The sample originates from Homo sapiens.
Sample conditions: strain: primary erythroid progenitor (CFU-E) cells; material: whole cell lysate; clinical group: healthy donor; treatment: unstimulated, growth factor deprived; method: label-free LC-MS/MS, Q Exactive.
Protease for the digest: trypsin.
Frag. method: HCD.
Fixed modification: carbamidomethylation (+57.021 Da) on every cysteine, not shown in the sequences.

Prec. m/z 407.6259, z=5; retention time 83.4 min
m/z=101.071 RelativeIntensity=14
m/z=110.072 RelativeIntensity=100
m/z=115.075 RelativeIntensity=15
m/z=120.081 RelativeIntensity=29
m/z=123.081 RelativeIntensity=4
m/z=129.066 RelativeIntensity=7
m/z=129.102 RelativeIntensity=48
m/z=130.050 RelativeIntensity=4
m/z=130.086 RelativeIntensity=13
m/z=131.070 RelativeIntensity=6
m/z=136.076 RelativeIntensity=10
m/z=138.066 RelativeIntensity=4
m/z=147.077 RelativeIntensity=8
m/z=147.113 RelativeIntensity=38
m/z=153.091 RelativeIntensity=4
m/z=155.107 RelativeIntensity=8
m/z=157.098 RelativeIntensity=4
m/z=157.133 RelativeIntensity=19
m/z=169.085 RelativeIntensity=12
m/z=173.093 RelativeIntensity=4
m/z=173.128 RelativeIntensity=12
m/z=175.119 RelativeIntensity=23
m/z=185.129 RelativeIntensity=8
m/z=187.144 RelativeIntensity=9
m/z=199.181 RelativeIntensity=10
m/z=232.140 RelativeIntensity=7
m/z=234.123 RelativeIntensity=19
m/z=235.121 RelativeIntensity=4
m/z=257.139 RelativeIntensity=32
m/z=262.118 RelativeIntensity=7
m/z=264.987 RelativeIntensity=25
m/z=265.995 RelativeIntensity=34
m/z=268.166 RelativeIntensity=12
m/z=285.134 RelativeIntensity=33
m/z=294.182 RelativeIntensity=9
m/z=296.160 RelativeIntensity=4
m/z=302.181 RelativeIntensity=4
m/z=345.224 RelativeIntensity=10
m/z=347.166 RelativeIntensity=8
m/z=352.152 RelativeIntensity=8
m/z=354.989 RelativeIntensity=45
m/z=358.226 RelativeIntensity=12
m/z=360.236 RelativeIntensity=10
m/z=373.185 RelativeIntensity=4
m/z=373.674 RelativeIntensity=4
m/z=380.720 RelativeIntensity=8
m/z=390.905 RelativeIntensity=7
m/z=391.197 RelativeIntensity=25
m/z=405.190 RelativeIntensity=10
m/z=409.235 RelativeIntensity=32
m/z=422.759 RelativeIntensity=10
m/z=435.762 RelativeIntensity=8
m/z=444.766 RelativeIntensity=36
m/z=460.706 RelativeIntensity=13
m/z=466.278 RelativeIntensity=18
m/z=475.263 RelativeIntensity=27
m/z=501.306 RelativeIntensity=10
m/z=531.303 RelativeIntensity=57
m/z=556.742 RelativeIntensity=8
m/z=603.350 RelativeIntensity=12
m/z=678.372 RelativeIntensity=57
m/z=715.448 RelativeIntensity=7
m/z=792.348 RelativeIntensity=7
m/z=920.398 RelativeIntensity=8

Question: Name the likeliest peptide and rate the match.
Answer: AGPHCPTAQLIATLKN[+0.9840]GRK, probability 0.99

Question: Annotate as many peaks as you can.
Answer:
a(2)	101.071
imm(H)	110.072
b(2)	129.066
y(1)-18	129.102
y(1)-17	130.086
y(1)	147.113
y(5)^2+	302.181
b(7)-18^2+	352.152
y(3)	360.236
y(8)-18^2+	435.762
y(8)^2+	444.766
b(9)^2+	460.706
y(4)	475.263
y(9)^2+	501.306
y(5)	603.350
b(8)	792.348
b(9)	920.398

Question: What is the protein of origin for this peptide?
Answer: Platelet factor 4 variant (PF4V1, P10720), residues 66 to 84; the same sequence is also encoded elsewhere (other genes: 1).

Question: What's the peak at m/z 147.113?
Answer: What appears at m/z 147.113 is y(1), namely the last residue (K), charge 1+.

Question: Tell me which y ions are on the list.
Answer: y1, y3, y4, y5, y8 and y9.

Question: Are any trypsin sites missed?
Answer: The number of missed sites is 2: after K15 and R18.